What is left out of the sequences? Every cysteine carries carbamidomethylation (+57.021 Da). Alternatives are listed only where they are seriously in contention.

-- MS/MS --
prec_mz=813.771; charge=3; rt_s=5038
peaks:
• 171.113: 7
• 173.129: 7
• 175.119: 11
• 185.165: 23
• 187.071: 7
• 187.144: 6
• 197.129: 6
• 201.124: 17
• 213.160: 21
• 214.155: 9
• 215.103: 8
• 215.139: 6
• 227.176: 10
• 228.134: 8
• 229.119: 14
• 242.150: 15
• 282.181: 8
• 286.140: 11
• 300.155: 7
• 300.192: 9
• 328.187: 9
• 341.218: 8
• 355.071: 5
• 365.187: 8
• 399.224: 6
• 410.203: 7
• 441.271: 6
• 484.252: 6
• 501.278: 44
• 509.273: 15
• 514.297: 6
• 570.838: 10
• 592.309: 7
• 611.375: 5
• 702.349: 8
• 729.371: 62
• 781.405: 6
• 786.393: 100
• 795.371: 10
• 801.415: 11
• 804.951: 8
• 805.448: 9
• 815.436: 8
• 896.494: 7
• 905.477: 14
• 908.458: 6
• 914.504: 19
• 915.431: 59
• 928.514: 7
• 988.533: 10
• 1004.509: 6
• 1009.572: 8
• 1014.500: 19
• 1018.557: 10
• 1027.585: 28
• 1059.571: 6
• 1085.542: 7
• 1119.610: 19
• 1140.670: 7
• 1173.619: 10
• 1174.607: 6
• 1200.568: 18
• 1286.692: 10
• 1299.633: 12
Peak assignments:
ion	m/z
y_1 +R	175.119
y_4 +PQT	501.278
y_6 +PM	729.371
y_6^2	365.187
y_7 +G	786.393
y_8 +E	915.431
y_9 +V	1014.500
y_10 +A	1085.542
y_11 +D	1200.568
y_12 +V	1299.633
b_2 +VL	213.160
b_3 +S	300.192
b_7	702.349
b_8 +V	801.415
b_9 +L	914.504
b_10 +L	1027.585
b_11 +L	1140.670
y_4-17	484.252
b_3-18	282.181
b_9-18	896.494
b_10-18	1009.572
a_2	185.165
int(AV)	171.113
int(LS-28)	173.129
int(DA)	187.071
int(LS)	201.124
int(VD)	215.103
int(LL)	227.176
int(VE)	229.119
int(VDA)	286.140
int(AVE)	300.155
int(LVD)	328.187
int(LVDA)	399.224
int(LLVD)	441.271
Plausible peptides:
1. VLSMVDGVLLLVDAVEGPMPQTR (confidence 99%)
Mods: none
Elemental formula: C107H183N27O33S2
Theoretical neutral mass: 2438.2913 Da
Intensity explained: 70%
From protein: Large ribosomal subunit assembly factor BipA (typA, Q0K9D1)
Position in protein: 88-110
Species: Cupriavidus necator

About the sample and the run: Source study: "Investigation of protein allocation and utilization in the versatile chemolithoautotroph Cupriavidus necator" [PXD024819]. Organism of origin: Cupriavidus necator H16. The sample: strain: H16 (DSM 428); genome: GCA_000009285.2; material: whole cells; setting: chemostat steady state; medium: minimal medium, ammonium limitation (fructose carbon source); dilution rate: 0.20 per hour. Proteins were proteolysed with trypsin. Data were collected with HCD fragmentation on Q Exactive HF.